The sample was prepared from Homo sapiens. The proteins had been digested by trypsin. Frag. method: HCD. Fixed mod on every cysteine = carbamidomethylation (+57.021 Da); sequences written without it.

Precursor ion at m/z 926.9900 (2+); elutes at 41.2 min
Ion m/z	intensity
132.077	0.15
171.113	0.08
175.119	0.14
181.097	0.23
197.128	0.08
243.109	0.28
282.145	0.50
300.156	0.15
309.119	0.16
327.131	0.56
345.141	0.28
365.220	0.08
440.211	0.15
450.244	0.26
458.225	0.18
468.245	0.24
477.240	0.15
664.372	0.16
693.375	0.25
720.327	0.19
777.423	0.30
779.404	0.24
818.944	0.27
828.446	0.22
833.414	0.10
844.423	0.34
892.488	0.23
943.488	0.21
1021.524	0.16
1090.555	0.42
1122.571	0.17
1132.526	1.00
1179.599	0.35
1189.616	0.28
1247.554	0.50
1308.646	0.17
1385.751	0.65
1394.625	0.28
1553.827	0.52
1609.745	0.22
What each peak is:
844.423 → y9
943.488 → y10
1090.555 → y11
1189.616 → y12
1385.751 → y14
693.375 → y14++
1553.827 → y16
777.423 → y16++
300.156 → b3
468.245 → b5
664.372 → b7
818.944 → y17-H2O++
181.097 → b2-H2O
282.145 → b3-H2O
450.244 → b5-H2O
892.488 → b9-H2O
171.113 → a2
197.128 → int(PV)
243.109 → int(QGG)
365.220 → int(PAPV)
Call: PTTPAPVVFVSAEQGGPAK (prob. 90%)
Mods: none
Elemental formula: C84H133N21O26
Error: -4.1 ppm
Explained intensity: 51%
Bonds covered: 6 of 18
Likely also present: ESQLFDPSDLQDTSNR, charge 2, m/z 926.42; its peaks: y1 175.119, b3 345.141, b4 458.225, y4 477.240, y6 720.327, y7 833.414, b10 1132.526, y11 1247.554, y12 1394.625